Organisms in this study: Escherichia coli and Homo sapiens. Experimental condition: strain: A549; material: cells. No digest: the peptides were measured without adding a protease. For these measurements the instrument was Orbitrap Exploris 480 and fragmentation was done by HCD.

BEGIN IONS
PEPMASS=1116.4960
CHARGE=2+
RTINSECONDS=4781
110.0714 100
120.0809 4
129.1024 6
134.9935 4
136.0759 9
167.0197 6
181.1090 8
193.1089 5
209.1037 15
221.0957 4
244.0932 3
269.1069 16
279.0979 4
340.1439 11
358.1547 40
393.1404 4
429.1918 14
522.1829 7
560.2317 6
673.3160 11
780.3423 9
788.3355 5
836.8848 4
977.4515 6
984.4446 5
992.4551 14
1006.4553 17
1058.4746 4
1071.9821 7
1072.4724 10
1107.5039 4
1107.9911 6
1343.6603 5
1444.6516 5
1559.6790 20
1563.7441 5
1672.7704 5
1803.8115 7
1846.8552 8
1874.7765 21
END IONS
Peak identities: 221.0957 -> y2 +MA, 358.1547 -> y3 +H, 429.1918 -> y4 +A, 560.2317 -> y5 +M, 673.3160 -> y6 +L, 1343.6603 -> y12, 1563.7441 -> y14 +GY, 977.4515 -> y17(2+) +NEF, 279.0979 -> b2 +YD, 393.1404 -> b3 +N, 522.1829 -> b4 +E, 1444.6516 -> b12, 1559.6790 -> b13 +D, 780.3423 -> b13(2+), 1672.7704 -> b14 +L, 836.8848 -> b14(2+), 1803.8115 -> b15 +M, 1006.4553 -> b17(2+) +AH, 1071.9821 -> b18(2+) +M, 340.1439 -> y3-H2O, 1107.9911 -> precursor-NH3(2+), 181.1090 -> int AH-CO, 209.1037 -> int AH, 244.0932 -> int NE, 269.1069 -> int HM, 110.0714 -> imm(H), 120.0809 -> imm(F), 136.0759 -> imm(Y)
Sequence: YDNEFGYSNRVVDLMAHMA, very high
Mods: none; Chemical formula: C97H142N26O31S2; Monoisotopic mass: 2230.9776 Da; Intensity explained: 79%; Bonds covered: 12 of 18; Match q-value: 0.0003; Source protein: Glyceraldehyde-3-phosphate dehydrogenase (GAPDH, P04406); Location: 314-332; Neutral mass: 2230.977 Da; Order taken from the database: Y1-D2, G6-Y7, S8-V12